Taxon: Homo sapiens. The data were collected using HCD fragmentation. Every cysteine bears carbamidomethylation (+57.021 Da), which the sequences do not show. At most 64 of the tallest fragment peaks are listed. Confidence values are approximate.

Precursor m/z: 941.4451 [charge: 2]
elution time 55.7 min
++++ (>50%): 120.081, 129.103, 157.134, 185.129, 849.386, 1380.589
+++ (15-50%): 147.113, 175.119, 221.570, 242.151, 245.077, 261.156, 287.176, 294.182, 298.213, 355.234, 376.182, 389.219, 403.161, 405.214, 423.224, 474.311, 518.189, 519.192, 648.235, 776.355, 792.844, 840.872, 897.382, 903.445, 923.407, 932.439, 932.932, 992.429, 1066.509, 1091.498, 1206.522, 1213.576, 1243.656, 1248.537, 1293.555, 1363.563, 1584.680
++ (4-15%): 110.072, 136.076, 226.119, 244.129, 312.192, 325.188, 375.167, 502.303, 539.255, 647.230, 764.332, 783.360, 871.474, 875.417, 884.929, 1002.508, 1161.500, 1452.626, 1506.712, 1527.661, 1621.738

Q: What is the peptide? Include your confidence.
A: ALLGFSSDVTDREDDKN - 99%

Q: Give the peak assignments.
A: 120.081: imm. F | 157.134: a2 | 185.129: b2 | 244.129: y2-NH3 | 245.077: internal-ED | 261.156: y2 | 298.213: b3 | 355.234: b4 | 376.182: y3 | 405.214: internal-LGFS | 474.311: a5 | 502.303: b5 | 764.332: y13²⁺ | 776.355: y6 | 792.844: y14²⁺ | 840.872: y15-NH3²⁺ | 849.386: y15²⁺ | 875.417: b16²⁺ | 932.439: prec-H2O²⁺ | 932.932: prec-NH3²⁺ | 992.429: y8 | 1091.498: y9 | 1206.522: y10 | 1293.555: y11 | 1363.563: y12-NH3 | 1380.589: y12 | 1506.712: b14 | 1527.661: y13 | 1584.680: y14 | 1621.738: b15